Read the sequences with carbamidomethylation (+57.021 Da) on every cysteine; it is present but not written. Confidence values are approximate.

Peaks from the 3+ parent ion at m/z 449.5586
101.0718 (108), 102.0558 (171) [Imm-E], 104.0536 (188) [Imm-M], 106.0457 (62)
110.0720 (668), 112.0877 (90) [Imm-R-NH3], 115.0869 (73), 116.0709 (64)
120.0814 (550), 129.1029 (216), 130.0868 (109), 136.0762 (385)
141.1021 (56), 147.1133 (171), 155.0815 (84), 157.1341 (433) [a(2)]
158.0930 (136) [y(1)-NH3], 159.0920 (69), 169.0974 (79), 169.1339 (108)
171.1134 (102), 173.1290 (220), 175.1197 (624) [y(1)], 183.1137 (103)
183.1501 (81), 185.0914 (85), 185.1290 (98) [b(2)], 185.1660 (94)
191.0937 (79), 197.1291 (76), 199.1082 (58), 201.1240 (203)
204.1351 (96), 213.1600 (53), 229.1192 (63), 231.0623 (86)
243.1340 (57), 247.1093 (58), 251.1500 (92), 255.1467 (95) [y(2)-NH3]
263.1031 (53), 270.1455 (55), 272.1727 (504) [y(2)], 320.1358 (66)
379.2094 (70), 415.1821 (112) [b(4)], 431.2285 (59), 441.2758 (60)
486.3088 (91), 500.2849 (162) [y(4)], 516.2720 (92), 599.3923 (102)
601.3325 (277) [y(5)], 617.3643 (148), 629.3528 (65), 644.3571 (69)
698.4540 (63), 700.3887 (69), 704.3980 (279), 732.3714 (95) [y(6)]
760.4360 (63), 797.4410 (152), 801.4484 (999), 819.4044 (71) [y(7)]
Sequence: AIDDISMTVEPR, 0.99
Monoisotopic mass: 1345.6548 Da; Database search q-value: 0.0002; Protein: Phosphate import ATP-binding protein PstB (pstB, A0ABY3Z2T0); Taxon: Streptomyces rimosus; Measured neutral mass: 1345.654 Da; Residues whose order the peaks leave open: A1-I2, V9-E10

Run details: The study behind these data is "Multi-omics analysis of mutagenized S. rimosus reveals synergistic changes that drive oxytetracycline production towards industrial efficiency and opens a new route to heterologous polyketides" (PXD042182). Source species: Streptomyces rimosus subsp. rimosus. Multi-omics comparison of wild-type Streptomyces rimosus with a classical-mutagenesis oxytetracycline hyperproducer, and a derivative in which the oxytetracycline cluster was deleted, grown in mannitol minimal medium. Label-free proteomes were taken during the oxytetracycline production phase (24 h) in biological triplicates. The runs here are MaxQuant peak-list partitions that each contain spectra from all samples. Protein cleavage by trypsin. Acquired on Q Exactive HF. Peaks come from MaxQuant's processed lists, in which most multiply charged fragments are given as 1+.